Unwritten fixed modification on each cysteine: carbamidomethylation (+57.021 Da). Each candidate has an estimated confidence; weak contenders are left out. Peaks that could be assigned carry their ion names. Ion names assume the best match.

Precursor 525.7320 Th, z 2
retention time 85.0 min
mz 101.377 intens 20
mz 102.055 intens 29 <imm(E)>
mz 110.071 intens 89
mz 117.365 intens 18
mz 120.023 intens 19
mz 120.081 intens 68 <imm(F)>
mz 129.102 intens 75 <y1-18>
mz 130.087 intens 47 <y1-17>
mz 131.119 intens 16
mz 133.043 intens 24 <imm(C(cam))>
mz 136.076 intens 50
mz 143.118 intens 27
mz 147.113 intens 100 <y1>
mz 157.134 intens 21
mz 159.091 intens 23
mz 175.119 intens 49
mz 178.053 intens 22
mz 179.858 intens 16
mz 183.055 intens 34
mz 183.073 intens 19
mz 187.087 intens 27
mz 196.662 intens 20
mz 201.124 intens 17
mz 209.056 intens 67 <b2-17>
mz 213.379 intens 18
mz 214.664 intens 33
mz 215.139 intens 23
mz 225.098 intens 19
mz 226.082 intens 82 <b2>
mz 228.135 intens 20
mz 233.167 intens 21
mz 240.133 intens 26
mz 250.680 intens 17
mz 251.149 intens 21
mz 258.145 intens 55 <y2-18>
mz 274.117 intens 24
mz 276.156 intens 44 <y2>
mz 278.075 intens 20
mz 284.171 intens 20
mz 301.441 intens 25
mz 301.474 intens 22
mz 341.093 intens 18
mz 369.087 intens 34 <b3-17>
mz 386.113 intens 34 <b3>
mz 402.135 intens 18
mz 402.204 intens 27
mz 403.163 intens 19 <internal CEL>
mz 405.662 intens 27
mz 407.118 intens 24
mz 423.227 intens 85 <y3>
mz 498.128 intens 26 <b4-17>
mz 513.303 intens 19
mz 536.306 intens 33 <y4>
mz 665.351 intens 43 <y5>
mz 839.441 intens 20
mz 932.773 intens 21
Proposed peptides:
* [-17.0265]-QNCELFEK	99%
Mods: cyclisation to pyroglutamate on the N-terminus
Precursor mass error: +0.6 ppm
Share of listed intensity explained: 47%
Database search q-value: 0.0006
Observed mass: 1049.449 Da
Order not fixed by the main ion series: Q1-N2

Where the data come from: Species: Sus scrofa domesticus. The enzyme used for digestion was trypsin. The mass spectrometer used was Q Exactive HF, with HCD as the fragmentation method.